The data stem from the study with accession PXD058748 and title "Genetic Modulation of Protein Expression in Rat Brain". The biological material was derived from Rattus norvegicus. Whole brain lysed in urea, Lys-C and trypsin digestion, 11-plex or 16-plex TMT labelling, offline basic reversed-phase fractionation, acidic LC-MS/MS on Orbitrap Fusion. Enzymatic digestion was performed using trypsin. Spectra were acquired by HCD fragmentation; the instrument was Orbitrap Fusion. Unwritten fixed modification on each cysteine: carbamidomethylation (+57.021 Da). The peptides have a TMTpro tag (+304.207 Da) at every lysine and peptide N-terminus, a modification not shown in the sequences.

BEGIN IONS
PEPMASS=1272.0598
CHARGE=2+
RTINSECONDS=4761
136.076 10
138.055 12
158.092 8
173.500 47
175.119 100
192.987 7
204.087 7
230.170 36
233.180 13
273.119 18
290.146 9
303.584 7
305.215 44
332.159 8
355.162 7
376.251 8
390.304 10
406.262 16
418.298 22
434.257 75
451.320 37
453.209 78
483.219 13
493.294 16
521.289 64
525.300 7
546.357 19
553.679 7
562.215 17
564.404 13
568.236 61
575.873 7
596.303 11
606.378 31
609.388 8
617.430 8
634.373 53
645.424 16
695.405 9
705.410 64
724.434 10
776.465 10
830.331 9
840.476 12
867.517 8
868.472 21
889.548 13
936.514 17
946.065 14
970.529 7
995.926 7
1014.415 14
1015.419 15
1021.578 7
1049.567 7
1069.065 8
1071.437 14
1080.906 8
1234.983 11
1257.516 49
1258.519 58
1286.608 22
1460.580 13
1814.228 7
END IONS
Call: ESLAYSESDWGPSFDDYDR
Estimated confidence: firm
Other contenders: none in contention
PTMs: only the fixed ones | Elemental formula: C106[13C]7H156N24[15N]2O41 | Share of listed intensity explained: 65% | Bond coverage: 13 of 18 | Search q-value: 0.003 | Protein match: Serine/threonine-protein kinase PAK 5 (Pak5, D4A280) | Taxon: Rattus norvegicus | Neutral mass: 2542.105 Da | Order taken from the database: S6-D9, P12-S13, F14-D15
Peak labels: 136.076: immonium Y, 158.092: y1-NH3, 175.119: y1, 273.119: y2-NH3, 290.146: y2, 305.215: tag ion, 332.159: internal PSF, 406.262: a1, 434.257: b1, 453.209: y3, 493.294: a2, 521.289: b2, 562.215: internal PSFDD, 568.236: y4, 606.378: a3, 634.373: b3, 705.410: b4, 830.331: y6, 840.476: a5, 868.472: b5, 1014.415: y8, 1015.419: y8 iso1, 1071.437: y9, 1257.516: y10, 1258.519: y10 iso1, 1286.608: b9